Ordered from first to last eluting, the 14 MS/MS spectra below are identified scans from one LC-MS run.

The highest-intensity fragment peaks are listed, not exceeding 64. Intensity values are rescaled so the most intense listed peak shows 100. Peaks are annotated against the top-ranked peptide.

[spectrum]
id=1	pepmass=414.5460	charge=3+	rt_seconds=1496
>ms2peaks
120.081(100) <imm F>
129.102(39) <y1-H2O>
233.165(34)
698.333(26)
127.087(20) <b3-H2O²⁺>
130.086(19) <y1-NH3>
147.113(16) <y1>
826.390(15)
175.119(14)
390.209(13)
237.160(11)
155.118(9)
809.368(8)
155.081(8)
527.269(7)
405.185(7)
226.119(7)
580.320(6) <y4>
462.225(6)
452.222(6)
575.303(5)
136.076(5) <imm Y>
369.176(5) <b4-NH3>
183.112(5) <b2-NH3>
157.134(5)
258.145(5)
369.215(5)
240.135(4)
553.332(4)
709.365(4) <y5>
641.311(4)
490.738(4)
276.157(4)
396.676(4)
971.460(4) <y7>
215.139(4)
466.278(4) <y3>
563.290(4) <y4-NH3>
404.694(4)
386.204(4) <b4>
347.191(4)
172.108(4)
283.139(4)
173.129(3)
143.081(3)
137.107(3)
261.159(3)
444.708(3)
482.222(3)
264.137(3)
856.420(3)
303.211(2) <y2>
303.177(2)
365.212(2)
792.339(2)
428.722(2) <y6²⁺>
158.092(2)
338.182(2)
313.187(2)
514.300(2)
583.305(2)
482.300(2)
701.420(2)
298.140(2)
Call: KAADFENYRK (firm)
Probable second peptide in the scan: FIGPQGNHSQR, 3+, precursor 414.21. Ions: y1 at 175.119; b2 at 261.159; y2 at 303.177; y3 at 390.209; y4 at 527.269; y5 at 641.311; y6 at 698.333; y7 at 826.390

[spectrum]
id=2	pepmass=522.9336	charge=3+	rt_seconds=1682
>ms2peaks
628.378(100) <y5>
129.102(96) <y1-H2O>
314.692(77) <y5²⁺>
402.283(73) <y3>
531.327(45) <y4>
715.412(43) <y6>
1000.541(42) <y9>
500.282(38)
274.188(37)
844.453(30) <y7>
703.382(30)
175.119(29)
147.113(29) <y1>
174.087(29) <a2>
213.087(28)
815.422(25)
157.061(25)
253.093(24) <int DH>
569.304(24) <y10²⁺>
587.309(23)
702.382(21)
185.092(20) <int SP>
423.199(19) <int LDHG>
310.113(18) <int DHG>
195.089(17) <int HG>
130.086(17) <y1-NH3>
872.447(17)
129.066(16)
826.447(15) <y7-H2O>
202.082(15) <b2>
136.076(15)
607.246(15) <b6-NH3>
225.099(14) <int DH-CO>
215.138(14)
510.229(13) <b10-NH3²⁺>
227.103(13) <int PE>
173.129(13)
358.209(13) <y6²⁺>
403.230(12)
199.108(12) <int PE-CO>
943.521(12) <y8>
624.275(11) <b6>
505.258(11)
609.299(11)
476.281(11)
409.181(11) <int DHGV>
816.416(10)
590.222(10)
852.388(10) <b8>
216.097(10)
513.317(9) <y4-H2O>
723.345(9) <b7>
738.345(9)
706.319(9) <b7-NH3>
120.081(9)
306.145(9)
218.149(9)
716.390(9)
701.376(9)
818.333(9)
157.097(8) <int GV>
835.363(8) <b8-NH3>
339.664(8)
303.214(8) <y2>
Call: NSLDHGVESPEVRK (firm)

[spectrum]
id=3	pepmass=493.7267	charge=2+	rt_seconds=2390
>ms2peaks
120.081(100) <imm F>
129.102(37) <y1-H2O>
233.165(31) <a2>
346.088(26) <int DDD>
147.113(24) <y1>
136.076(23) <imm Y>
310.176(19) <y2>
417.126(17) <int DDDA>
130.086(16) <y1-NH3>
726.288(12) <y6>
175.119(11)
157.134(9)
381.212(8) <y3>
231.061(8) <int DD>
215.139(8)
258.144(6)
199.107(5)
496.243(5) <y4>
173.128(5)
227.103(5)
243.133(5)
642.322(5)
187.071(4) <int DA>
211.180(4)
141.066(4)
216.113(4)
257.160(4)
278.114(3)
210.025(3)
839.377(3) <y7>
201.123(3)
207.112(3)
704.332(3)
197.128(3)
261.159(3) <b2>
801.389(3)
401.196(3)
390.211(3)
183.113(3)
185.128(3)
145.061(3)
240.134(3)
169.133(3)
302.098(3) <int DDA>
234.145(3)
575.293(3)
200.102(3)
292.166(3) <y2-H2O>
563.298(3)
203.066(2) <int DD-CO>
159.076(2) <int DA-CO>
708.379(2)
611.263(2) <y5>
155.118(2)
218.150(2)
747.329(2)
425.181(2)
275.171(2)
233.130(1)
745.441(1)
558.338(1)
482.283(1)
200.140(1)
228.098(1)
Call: FIDDDAYK (firm)

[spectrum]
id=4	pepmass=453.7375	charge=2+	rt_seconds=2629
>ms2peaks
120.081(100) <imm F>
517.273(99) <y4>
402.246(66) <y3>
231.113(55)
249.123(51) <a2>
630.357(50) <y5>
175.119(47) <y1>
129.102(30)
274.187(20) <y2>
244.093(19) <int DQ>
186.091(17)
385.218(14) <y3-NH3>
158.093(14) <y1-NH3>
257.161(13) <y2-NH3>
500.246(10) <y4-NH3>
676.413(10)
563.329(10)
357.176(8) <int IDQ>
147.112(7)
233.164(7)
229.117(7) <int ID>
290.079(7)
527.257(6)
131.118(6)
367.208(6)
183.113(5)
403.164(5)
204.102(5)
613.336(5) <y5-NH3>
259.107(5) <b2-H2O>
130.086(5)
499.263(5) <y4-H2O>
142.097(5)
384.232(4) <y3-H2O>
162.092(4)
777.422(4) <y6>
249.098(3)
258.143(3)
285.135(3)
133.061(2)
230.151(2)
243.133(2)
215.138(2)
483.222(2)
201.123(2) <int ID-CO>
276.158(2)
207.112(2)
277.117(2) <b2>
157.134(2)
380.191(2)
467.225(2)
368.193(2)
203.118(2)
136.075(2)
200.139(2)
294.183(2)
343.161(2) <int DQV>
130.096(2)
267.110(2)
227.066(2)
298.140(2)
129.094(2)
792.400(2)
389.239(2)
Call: EFIDQVR (firm)

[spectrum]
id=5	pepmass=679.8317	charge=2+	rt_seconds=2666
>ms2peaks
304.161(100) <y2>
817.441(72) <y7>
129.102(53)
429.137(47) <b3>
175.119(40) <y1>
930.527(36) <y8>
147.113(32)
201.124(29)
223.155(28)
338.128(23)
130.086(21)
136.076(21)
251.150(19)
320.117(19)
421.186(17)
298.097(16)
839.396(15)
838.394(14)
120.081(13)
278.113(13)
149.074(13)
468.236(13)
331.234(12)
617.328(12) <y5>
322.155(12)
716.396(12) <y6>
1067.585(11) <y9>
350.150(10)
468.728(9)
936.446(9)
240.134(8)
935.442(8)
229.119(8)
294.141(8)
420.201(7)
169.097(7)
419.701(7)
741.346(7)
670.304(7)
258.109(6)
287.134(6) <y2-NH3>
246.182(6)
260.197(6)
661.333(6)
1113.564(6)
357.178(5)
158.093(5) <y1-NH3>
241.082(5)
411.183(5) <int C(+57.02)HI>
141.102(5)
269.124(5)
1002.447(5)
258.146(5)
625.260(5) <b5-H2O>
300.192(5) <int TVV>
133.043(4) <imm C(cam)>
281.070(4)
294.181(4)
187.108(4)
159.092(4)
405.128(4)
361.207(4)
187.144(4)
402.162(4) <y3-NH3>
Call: MC(+57.02)HITVVVDER (firm)

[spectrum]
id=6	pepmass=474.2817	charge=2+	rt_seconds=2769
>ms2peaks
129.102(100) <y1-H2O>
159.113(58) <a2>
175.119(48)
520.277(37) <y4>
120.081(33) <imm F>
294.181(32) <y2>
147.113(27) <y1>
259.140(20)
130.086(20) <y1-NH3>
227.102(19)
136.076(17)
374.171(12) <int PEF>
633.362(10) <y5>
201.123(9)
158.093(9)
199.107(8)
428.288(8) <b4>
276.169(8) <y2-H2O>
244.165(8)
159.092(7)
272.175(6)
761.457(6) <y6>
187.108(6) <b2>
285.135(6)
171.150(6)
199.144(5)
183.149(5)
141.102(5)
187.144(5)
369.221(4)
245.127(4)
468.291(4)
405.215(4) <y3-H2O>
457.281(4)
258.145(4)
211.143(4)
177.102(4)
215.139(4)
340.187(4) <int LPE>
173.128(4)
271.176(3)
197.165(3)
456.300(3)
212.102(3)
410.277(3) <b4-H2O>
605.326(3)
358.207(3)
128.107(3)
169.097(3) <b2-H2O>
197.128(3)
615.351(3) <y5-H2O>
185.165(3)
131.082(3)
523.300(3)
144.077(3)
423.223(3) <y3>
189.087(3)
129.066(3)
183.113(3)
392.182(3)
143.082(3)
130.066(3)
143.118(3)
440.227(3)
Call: SVKLPEFK (firm)

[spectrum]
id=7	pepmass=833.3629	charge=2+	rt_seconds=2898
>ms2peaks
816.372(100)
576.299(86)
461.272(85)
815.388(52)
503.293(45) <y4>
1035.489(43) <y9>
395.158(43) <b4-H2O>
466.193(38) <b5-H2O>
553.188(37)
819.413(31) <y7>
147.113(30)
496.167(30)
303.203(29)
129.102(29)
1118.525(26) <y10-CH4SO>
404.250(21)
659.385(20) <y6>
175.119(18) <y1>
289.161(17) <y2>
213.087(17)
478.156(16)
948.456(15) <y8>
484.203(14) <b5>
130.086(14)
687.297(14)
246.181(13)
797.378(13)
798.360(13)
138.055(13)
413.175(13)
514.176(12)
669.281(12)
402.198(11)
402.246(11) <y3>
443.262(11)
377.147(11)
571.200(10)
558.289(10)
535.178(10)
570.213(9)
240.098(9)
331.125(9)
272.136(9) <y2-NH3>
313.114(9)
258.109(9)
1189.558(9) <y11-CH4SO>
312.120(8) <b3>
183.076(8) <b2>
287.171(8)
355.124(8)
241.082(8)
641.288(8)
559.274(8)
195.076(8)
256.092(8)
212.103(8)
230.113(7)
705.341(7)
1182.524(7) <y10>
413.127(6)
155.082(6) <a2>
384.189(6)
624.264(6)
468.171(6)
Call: (-17.03)-QAETAM(+15.99)SEC(+57.02)GVTLNR (firm)

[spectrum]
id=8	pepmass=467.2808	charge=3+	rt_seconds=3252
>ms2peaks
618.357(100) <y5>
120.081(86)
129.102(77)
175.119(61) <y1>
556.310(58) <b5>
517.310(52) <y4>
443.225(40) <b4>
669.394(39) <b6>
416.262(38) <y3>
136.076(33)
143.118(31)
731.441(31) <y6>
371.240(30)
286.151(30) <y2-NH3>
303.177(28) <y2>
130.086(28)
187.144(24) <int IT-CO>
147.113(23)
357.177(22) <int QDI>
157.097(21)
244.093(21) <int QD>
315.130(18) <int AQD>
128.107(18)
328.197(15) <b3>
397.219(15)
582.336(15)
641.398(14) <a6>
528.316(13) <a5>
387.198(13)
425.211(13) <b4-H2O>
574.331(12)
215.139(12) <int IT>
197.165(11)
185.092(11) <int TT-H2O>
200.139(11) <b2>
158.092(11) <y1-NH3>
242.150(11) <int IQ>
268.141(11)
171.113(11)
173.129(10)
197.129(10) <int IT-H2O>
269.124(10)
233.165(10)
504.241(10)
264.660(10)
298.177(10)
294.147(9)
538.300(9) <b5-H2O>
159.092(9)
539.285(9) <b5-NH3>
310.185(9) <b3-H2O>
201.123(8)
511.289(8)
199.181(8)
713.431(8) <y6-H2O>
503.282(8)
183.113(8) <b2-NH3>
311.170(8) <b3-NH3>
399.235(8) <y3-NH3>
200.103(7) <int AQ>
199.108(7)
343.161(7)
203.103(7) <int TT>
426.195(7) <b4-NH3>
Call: KAQDILITTIQR (firm)

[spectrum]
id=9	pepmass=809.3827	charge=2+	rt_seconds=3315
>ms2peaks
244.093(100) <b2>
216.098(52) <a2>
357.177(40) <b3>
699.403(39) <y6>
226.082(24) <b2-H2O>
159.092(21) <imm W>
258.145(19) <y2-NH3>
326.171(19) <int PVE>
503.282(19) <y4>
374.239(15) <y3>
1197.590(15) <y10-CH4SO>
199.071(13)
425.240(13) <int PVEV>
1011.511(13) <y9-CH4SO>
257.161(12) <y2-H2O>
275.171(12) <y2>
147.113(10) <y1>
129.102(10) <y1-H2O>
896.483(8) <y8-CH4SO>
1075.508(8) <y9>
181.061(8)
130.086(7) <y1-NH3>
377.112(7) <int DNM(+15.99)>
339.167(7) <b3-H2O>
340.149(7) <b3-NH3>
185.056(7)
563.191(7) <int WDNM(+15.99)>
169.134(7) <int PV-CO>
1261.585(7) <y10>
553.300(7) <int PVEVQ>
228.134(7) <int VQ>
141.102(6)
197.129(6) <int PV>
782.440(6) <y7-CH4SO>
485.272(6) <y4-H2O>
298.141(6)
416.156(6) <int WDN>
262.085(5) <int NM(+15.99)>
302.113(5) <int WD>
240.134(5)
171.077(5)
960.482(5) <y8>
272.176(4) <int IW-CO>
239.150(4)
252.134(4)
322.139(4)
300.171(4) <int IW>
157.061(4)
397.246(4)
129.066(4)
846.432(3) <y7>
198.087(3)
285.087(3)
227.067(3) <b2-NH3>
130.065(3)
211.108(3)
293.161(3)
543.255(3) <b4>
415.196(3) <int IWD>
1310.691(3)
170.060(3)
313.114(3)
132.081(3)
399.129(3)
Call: NEIWDNM(+15.99)PVEVQK (firm)

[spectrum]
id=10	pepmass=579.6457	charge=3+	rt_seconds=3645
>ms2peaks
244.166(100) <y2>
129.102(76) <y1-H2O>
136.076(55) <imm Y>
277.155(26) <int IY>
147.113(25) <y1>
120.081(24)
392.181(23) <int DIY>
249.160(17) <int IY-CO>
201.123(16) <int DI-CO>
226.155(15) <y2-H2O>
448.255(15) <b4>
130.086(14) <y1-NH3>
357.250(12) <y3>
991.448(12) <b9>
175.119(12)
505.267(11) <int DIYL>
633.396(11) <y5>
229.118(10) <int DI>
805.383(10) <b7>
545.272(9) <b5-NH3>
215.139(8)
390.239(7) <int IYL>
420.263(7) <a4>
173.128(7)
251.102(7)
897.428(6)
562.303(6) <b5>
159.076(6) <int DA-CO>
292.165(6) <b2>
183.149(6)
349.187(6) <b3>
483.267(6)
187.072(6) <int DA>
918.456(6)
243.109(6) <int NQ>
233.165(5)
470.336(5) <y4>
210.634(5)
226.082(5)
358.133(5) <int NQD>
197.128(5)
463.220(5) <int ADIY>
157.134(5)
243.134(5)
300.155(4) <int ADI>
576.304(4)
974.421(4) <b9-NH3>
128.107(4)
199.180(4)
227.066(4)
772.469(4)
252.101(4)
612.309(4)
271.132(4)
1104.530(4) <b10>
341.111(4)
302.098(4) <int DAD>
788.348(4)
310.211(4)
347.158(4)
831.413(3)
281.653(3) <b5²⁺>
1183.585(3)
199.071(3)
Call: KYGVNQDADIYLIPK (firm)

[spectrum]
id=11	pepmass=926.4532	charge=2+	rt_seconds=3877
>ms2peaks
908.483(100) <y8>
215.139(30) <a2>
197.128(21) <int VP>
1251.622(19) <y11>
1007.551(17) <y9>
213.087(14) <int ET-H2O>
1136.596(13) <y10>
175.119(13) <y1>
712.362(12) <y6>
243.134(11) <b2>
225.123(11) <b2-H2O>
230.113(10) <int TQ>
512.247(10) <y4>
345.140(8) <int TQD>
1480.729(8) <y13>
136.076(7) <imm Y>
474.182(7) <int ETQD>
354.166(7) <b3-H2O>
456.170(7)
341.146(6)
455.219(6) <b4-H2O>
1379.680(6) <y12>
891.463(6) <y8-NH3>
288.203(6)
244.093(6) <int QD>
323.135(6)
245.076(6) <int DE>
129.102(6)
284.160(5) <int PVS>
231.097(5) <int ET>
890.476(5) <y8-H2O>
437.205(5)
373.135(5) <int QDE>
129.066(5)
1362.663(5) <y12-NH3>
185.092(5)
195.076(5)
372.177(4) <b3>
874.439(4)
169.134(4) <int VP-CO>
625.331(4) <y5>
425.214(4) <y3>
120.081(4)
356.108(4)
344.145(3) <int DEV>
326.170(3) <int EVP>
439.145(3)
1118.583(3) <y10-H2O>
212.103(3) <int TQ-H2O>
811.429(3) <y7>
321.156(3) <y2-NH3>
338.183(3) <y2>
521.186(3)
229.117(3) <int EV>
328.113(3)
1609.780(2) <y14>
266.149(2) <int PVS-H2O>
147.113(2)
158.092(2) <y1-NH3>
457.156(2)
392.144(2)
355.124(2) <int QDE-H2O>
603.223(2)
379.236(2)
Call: EIETQDEVPVSLSSYR (firm)

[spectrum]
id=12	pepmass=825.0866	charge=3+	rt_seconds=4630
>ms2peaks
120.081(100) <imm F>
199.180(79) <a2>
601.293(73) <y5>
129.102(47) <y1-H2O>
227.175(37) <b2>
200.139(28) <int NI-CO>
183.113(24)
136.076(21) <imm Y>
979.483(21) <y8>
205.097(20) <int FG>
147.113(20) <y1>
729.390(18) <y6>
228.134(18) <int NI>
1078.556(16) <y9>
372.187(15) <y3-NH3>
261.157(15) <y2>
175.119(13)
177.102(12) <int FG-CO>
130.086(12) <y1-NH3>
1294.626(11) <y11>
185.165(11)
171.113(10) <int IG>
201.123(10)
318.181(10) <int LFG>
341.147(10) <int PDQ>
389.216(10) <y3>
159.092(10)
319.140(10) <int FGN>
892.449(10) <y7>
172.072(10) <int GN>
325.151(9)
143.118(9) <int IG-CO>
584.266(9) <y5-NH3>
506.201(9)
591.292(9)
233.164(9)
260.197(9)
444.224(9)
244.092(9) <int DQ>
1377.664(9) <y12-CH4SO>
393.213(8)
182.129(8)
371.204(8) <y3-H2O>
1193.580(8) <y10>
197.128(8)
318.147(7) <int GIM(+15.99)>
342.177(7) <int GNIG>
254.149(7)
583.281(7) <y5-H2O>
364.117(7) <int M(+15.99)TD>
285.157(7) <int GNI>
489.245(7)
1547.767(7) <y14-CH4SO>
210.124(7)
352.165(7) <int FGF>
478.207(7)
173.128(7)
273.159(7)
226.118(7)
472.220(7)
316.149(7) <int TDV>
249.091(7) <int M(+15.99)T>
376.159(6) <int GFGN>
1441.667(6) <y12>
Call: LLFGFGNIGIM(+15.99)TDVSYKPDQNK (firm)

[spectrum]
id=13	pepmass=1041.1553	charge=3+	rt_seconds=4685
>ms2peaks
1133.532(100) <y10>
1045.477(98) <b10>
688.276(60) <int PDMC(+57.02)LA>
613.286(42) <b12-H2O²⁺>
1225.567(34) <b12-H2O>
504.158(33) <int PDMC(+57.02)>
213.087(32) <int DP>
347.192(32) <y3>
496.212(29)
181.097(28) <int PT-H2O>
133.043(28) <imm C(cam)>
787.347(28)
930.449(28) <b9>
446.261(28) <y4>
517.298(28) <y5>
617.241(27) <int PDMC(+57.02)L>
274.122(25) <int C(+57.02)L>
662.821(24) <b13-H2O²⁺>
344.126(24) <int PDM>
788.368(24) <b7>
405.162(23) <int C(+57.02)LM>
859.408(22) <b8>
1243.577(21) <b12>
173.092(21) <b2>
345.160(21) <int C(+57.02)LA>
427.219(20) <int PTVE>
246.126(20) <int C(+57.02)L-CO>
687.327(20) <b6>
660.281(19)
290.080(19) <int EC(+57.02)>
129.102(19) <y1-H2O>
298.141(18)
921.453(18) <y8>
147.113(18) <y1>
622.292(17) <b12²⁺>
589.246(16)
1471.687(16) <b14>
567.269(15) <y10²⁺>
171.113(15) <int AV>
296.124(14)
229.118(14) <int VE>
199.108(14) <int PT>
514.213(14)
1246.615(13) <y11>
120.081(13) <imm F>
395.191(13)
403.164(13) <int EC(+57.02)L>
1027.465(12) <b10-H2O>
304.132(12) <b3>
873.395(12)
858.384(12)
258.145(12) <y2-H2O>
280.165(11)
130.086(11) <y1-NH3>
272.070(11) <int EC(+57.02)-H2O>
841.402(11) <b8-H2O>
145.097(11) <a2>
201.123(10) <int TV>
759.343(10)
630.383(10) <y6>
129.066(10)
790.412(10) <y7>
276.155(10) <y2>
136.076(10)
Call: TAMFVHTAADPTVEC(+57.02)LMIPDMC(+57.02)LAVAEK (firm)

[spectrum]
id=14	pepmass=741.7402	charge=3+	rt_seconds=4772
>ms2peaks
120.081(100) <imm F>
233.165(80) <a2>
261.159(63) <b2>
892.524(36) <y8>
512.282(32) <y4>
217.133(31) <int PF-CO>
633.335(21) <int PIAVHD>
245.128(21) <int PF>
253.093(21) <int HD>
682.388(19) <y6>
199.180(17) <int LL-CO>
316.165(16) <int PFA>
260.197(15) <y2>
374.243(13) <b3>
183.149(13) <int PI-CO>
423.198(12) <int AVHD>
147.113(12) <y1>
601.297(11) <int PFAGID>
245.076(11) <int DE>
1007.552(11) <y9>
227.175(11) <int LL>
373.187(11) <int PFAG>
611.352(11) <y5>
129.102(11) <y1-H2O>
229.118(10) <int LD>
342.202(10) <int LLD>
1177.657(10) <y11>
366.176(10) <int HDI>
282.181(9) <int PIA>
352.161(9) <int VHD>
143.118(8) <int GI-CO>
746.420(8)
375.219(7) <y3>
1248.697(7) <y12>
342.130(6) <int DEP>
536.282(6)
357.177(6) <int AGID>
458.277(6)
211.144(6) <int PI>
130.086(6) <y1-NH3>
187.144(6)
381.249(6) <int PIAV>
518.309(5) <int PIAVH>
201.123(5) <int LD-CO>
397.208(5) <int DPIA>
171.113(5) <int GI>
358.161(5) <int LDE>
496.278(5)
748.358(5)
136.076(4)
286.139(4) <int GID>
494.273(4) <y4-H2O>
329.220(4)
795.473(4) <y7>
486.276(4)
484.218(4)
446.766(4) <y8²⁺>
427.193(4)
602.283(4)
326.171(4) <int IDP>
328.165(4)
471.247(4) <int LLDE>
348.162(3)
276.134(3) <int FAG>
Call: FLLLDEPFAGIDPIAVHDIK (firm)

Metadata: The sample is from Treponema denticola ATCC 35405. The sample: strain: ATCC 35405. Proteins were subjected to digestion with trypsin. The spectra were recorded on Q Exactive.